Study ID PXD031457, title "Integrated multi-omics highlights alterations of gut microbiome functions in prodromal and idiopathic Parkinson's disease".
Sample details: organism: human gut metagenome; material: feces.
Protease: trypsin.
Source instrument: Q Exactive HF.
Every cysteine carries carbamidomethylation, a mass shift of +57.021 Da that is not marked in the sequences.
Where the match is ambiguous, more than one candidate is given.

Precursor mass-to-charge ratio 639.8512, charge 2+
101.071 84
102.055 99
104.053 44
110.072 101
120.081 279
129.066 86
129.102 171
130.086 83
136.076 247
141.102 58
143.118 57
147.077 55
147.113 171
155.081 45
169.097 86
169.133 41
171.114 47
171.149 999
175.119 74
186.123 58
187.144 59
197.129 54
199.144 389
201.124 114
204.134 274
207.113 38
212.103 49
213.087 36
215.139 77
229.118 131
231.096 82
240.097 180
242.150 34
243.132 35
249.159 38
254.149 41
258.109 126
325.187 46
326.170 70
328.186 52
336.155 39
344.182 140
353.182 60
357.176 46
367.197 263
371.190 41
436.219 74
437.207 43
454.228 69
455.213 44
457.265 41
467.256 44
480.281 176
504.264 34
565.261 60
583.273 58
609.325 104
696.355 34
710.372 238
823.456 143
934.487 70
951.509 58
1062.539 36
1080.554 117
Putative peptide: VVEQLTELYGK (prob. 0.99)
Elemental formula: C58H95N13O19
Calculated mass: 1277.6867 Da
Error: +0.9 ppm
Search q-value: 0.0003
Order not fixed by the main ion series: none
Ions assigned:
- y1, 147.113
- y2, 204.134
- y3, 367.197
- y4, 480.281
- y5, 609.325
- y6, 710.372
- y7, 823.456
- y8, 951.509
- y9, 1080.554
- b2, 199.144
- b3, 328.186
- y1-H2O, 129.102
- y1-NH3, 130.086
- y2-H2O, 186.123
- y8-NH3, 934.487
- y8-H2O^2+, 467.256
- y9-H2O, 1062.539
- a2, 171.149
- int LT-CO, 187.144
- int LT-H2O, 197.129
- int VE-CO, 201.124
- int TE-H2O, 213.087
- int LT, 215.139
- int VE, 229.118
- int TE, 231.096
- int EQ-H2O, 240.097
- int QL, 242.150
- int EL, 243.132
- int EQ, 258.109
- int LTE-H2O, 326.170
- int LTE, 344.182
- int EQL-H2O, 353.182
- int VEQ, 357.176
- int EQL, 371.190
- int LTEL, 457.265
- imm. Q, 101.071
- imm. E, 102.055
- imm. Y, 136.076